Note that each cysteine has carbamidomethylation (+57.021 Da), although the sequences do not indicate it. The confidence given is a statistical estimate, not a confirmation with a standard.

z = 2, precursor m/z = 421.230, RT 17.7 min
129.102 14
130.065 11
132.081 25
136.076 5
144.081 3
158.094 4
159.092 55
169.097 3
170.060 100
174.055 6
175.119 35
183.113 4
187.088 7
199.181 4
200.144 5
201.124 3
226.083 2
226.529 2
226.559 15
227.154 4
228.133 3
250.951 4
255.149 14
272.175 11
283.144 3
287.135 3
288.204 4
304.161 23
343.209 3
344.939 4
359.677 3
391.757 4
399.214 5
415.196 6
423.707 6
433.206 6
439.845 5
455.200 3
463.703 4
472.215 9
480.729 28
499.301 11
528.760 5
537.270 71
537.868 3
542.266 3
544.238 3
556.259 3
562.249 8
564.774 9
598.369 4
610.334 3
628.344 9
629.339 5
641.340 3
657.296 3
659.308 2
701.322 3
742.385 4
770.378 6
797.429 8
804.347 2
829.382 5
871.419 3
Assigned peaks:
175.12 → y1
255.15 → y2-NH3
499.30 → y5
272.18 → y2
628.34 → y6
158.09 → y1-NH3
343.21 → y3
610.33 → y6-H2O
Likeliest peptide: GGVEGVAPR [90%]
PTMs: none | Chemical formula: C35H60N12O12 | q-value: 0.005 | Precursor neutral mass: 840.445 Da | Residues the ladder does not order: G1-V3, G5-V6

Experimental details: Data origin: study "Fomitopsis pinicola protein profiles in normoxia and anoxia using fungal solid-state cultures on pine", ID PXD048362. Organism of origin: Fomitopsis pinicola. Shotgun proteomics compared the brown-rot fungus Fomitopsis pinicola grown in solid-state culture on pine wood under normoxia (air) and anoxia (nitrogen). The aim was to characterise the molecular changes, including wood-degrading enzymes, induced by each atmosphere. enzyme=trypsin. Source instrument: Orbitrap Exploris 480.